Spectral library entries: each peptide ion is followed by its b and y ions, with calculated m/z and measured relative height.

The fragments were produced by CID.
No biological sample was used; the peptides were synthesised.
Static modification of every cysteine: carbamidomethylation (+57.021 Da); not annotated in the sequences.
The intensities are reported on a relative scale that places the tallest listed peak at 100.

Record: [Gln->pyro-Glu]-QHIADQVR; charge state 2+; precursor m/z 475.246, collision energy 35
(175.119;7) <y1>
(249.098;78) <b2>
(274.187;9) <y2>
(351.201;1) <y6 2+>
(362.182;54) <b3>
(402.246;26) <y3>
(419.730;2) <y7 2+>
(433.219;26) <b4>
(517.273;46) <y4>
(548.246;25) <b5>
(588.310;100) <y5>
(676.305;8) <b6>
(701.394;49) <y6>
(775.373;8) <b7>

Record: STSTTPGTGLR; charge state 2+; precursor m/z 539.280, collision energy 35
(189.087;5) <b2>
(345.224;3) <y3>
(351.201;1) <y7 2+>
(377.167;2) <b4>
(445.241;12) <y9 2+>
(478.214;22) <b5>
(495.764;1) <y10 2+>
(503.294;3) <y5>
(600.346;100) <y6>
(701.394;18) <y7>
(733.336;1) <b8>
(802.442;9) <y8>
(889.474;24) <y9>
(903.442;1) <b10>

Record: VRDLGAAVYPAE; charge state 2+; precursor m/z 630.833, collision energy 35
(219.098;2) <y2>
(316.150;49) <y3>
(473.261;3) <b9 2+>
(479.214;50) <y4>
(484.288;2) <b4>
(521.788;6) <b10 2+>
(541.309;2) <b5>
(557.306;11) <b11 2+>
(578.282;3) <y5>
(612.346;9) <b6>
(649.319;3) <y6>
(683.383;7) <b7>
(777.378;1) <y8>
(782.452;57) <b8>
(945.515;100) <b9>
(1113.605;2) <b11>

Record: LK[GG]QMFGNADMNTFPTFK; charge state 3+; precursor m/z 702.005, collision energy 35
(242.648;5) <b3 2+>
(246.644;1) <y4 2+>
(294.181;5) <y2>
(356.229;12) <b2>
(381.702;1) <b5 2+>
(395.229;5) <y3>
(427.724;2) <y7 2+>
(467.234;9) <b7 2+>
(484.288;23) <b3>
(492.282;100) <y4>
(493.244;39) <y8 2+>
(502.753;28) <b8 2+>
(550.758;6) <y9 2+>
(560.266;29) <b9 2+>
(586.276;8) <y10 2+>
(615.328;12) <b4>
(625.786;28) <b10 2+>
(639.350;45) <y5>
(643.298;9) <y11 2+>
(671.808;14) <y12 2+>
(682.808;27) <b11 2+>
(733.332;39) <b12 2+>
(740.398;29) <y6>
(745.343;14) <y13 2+>
(762.397;22) <b5>
(806.866;58) <b13 2+>
(810.863;4) <y14 2+>
(819.418;8) <b6>
(854.441;48) <y7>
(855.392;25) <b14 2+>
(874.892;9) <y15 2+>
(905.916;5) <b15 2+>
(933.461;8) <b7>
(979.450;4) <b16 2+>
(985.481;17) <y8>
(995.961;1) <y16 2+>
(1004.498;8) <b8>
(1100.508;21) <y9>
(1119.525;12) <b9>
(1171.545;3) <y10>
(1250.566;4) <b10>

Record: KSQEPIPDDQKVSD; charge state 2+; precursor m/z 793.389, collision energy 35
(344.193;1) <b3>
(448.240;3) <y4>
(452.206;3) <y8 2+>
(473.235;11) <b4>
(505.743;1) <b9 2+>
(508.748;1) <y9 2+>
(569.772;2) <b10 2+>
(576.299;6) <y5>
(633.820;1) <b11 2+>
(683.372;100) <b6>
(685.825;5) <y12 2+>
(691.326;21) <y6>
(726.870;66) <b13 2+>
(729.341;13) <y13 2+>
(780.425;3) <b7>
(895.452;45) <b8>
(903.405;58) <y8>
(1010.479;11) <b9>
(1016.490;2) <y9>
(1113.542;23) <y10>
(1138.537;3) <b10>
(1242.585;3) <y11>
(1266.632;2) <b11>
(1457.675;5) <y13>

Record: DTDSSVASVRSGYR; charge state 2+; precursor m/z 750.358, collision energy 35
(412.722;1) <y7 2+>
(482.236;4) <y4>
(541.291;2) <y10 2+>
(584.807;100) <y11 2+>
(642.321;4) <y12 2+>
(692.844;94) <y13 2+>
(895.474;1) <y8>
(994.543;2) <y9>
(1018.480;3) <b10>
(1325.597;4) <b13>

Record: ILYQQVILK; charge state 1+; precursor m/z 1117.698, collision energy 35
(373.281;2) <y3>
(390.239;4) <b3>
(472.349;13) <y4>
(518.297;10) <b4>
(600.408;23) <y5>
(646.356;20) <b5>
(728.466;48) <y6>
(745.424;100) <b6>
(858.508;95) <b7>
(891.530;26) <y7>
(971.592;38) <b8>
(1004.614;4) <y8>

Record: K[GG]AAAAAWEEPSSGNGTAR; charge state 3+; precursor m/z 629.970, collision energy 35
(246.156;3) <y2>
(314.182;2) <b2>
(347.204;2) <y3>
(375.180;2) <y8 2+>
(385.219;2) <b3>
(392.709;8) <b7 2+>
(404.225;5) <y4>
(423.707;100) <y9 2+>
(456.257;4) <b4>
(457.230;19) <b8 2+>
(488.228;19) <y10 2+>
(518.268;6) <y5>
(521.751;73) <b9 2+>
(527.294;8) <b5>
(552.749;7) <y11 2+>
(570.278;9) <b10 2+>
(575.290;21) <y6>
(598.331;25) <b6>
(613.794;8) <b11 2+>
(645.789;6) <y12 2+>
(657.310;13) <b12 2+>
(662.322;13) <y7>
(681.308;3) <y13 2+>
(685.820;7) <b13 2+>
(716.826;2) <y14 2+>
(742.842;3) <b14 2+>
(749.354;10) <y8>
(771.353;3) <b15 2+>
(784.410;19) <b7>
(787.863;2) <y16 2+>
(821.876;4) <b16 2+>
(846.406;86) <y9>
(857.395;4) <b17 2+>
(913.453;18) <b8>
(975.449;12) <y10>
(1042.495;43) <b9>
(1104.492;2) <y11>